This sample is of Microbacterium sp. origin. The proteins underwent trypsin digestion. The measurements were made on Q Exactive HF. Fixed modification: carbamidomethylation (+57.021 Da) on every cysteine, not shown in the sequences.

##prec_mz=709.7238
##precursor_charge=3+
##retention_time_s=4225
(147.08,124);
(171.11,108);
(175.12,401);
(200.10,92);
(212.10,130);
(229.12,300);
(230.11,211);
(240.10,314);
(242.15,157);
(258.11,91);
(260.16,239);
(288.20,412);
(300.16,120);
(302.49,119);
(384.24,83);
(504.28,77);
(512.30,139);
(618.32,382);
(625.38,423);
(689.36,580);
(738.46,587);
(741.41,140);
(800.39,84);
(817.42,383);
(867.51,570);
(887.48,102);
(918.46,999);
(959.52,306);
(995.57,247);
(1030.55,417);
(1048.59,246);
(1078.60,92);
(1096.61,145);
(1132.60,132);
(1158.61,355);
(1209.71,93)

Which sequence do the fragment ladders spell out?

The precursor, m/z 709.7238 with charge state 3+, has neutral mass 2126.150 Da.

y series (read from the C-terminus; start 19.018, water plus a proton):
y1 175.12: +156.10 = R
y2 288.20: +113.08 = L/I
y4 504.28: +216.08 = a gap (could be D + T, or E + S, in either order)
y5 618.32: +114.04 = N
y6 689.36: +71.04 = A
y7 817.42: +128.06 = Q
y8 918.46: +101.04 = T
y10 1132.60: +214.14 = a gap (could be L/I + T, in either order)
The last y ion falls 994.56 short of MH+, which corresponds to residues not identified by this step

Reading from the N-terminal end, the b series starts at a proton (1.007):
b? 384.24: +383.23 = residues not identified by this step
b? 512.30: +128.06 = Q
b? 625.38: +113.08 = L/I
b? 738.46: +113.08 = L/I
b? 867.51: +129.05 = E
b? 995.57: +128.06 = Q
b? 1096.61: +101.04 = T
b? 1209.71: +113.10 = L/I

Sequence with mass gaps: [383.23]QLLEQTLTQAN[216.08]LR. Any L could be I.

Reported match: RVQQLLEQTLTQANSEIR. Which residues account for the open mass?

383.23 = RVQ (calculated 383.228)
216.08 = SE (calculated 216.075)
Peptide mass: 2126.144 Da (calculated).

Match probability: 99%
Ion assignments: 175.12 (y_1) | 288.20 (y_2) | 504.28 (y_4) | 618.32 (y_5) | 689.36 (y_6) | 817.42 (y_7) | 918.46 (y_8) | 1132.60 (y_10) | 384.24 (b_3) | 512.30 (b_4) | 625.38 (b_5) | 738.46 (b_6) | 867.51 (b_7) | 995.57 (b_8) | 1096.61 (b_9) | 1209.71 (b_10) | 800.39 (y_7-NH3) | 1078.60 (b_9-H2O) | 200.10 (QA internal) | 212.10 (QT-H2O internal) | 230.11 (QT internal) | 240.10 (EQ-H2O internal) | 242.15 (QL internal) | 258.11 (EQ internal)